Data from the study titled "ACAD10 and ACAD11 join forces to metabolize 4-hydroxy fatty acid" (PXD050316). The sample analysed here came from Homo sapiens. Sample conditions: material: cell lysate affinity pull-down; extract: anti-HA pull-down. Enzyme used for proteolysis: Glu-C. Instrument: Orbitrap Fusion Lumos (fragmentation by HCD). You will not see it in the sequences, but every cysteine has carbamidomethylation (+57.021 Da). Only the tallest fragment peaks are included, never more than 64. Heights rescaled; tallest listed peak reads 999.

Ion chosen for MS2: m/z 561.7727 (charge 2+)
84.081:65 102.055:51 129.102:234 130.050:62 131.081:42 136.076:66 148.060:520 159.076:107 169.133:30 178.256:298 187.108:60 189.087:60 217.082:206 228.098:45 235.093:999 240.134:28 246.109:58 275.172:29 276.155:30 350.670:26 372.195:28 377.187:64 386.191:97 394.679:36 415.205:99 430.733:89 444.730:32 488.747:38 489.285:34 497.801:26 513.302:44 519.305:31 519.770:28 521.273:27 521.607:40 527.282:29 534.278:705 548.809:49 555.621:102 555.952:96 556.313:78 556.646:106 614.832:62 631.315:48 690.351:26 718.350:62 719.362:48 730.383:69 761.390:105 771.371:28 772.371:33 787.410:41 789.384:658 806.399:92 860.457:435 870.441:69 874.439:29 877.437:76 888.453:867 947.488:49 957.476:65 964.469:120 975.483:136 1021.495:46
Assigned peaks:
- 102.055: Imm-E
- 130.050: y1-H2O
- 131.081: a2
- 148.060: y1
- 159.076: b2
- 187.108: internal VS
- 217.082: y2-H2O
- 228.098: b3-H2O
- 235.093: y2
- 246.109: b3
- 350.670: b8-H2O++
- 386.191: b9-H2O++
- 444.730: b10++
- 631.315: b7
- 690.351: a8
- 718.350: b8
- 719.362: y7
- 761.390: a9
- 771.371: b9-H2O
- 789.384: b9
- 806.399: y8
- 860.457: a10
- 870.441: b10-H2O
- 877.437: y9
- 888.453: b10
- 947.488: a11
- 957.476: b11-H2O
- 964.469: y10
- 975.483: b11
- 1021.495: y11
Possible peptides:
1) TGSASRASAVSE - 99%
Calculated mass: 1121.5313 Da; Cleavages seen: 10 of 11; From protein: Thyroid hormone receptor-associated protein 3 (THRAP3, Q9Y2W1); Protein positions: 230-241; Protein's organism: Homo sapiens